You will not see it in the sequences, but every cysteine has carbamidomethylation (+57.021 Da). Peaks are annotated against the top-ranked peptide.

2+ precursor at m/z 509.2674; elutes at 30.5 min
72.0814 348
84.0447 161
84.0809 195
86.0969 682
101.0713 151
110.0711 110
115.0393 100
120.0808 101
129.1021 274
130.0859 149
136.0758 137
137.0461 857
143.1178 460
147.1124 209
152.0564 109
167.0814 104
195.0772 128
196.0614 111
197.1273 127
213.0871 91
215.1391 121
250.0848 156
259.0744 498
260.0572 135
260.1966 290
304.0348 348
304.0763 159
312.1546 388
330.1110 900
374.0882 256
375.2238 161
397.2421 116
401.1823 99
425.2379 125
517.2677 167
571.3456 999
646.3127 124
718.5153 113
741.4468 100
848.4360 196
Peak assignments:
72.0814  immonium V
84.0447  immonium E-H2O
84.0809  immonium K-NH3
86.0969  immonium L/I
129.1021  y1-H2O
130.0859  y1-NH3
147.1124  y1
197.1273  internal VP
213.0871  b2-CH4SO
259.0744  b2-H2O
260.1966  y2
312.1546  internal PVD
330.1110  b3-H2O
375.2238  y3
425.2379  internal PVDL
571.3456  y5
741.4468  y7
ID: EM(ox)AVPVDLK, probability 99%
Modified residues: oxidation on M2
Calculated monoisotopic mass: 1016.5212 Da
Precursor mass error: -1.0 ppm
Explained intensity: 57%
Cleavages seen: 5 of 8
Order taken from the database: E1-M2, A3-V4, P5-V6

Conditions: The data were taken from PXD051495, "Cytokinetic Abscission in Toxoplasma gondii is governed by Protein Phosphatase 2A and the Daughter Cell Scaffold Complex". This sample is of Toxoplasma gondii origin. The study characterizes a predicted protein phosphatase 2A complex (PP2A-2) and Daughter Cell Scaffold proteins needed for cytokinetic abscission in Toxoplasma gondii tachyzoites. Co-immunoprecipitation of epitope-tagged PP2A-A2 (myc) and PP2A-C2 (Ty) from conditional knockdown strains, with the parental DiCre strain as control, was analysed by mass spectrometry to find interacting partners, in one biological replicate; the soluble input fraction was also analysed. Protease: trypsin. Instrument of acquisition: Q Exactive HF.